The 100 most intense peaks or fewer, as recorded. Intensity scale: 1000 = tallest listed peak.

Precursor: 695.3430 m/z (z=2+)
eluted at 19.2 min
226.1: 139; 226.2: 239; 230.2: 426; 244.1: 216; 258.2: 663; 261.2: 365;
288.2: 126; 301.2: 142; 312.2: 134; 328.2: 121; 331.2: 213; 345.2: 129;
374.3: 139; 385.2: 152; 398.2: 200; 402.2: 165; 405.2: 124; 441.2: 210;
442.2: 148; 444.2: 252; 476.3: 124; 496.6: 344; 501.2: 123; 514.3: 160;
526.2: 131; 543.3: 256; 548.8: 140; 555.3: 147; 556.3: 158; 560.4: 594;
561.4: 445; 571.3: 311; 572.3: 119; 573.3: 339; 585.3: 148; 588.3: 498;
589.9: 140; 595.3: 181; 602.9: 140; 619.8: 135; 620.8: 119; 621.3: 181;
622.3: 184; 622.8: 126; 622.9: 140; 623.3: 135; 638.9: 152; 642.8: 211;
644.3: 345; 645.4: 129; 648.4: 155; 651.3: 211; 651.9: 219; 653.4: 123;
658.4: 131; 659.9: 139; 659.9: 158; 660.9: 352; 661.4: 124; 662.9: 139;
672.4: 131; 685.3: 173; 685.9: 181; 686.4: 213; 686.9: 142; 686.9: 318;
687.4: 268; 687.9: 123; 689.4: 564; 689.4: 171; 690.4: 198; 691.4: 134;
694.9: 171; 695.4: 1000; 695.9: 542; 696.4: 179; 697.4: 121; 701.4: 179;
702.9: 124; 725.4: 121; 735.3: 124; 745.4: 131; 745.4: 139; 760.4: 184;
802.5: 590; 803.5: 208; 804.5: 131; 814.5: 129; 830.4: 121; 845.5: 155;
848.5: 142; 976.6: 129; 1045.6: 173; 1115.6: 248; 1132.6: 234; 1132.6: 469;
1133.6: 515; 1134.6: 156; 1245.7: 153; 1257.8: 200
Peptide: AWSNELEWINK (confidence 99%)
Mods: none
Precursor mass error: -0.7 ppm
Intensity explained: 27%
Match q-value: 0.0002
Protein: Vacuolar serine-type carboxypeptidase ATG42 (ATG42, P38109)
Precursor neutral mass: 1388.671 Da
Peptide ends: one end was not made by the enzyme
Order taken from the database: N4-E5, N10-K11
Assigned peaks:
230.2 → a(2)
258.2 → b(2)
261.2 → y(2)
345.2 → b(3)
374.3 → y(3)
441.2 → b(4)-H2O
560.4 → y(4)
588.3 → b(5)
659.9 → y(10)^2
672.4 → y(5)-NH3
686.4 → precursor-H2O^2
689.4 → y(5)
701.4 → b(6)
802.5 → y(6)
803.5 → y(6) isotope
830.4 → b(7)
1045.6 → y(8)
1132.6 → y(9)

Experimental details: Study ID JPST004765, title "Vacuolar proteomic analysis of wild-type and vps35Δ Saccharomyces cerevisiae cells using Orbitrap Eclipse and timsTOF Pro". This one is from Saccharomyces cerevisiae. The proteins were cleaved with trypsin. Fragment masses are of low resolution, good to about 0.5 m/z.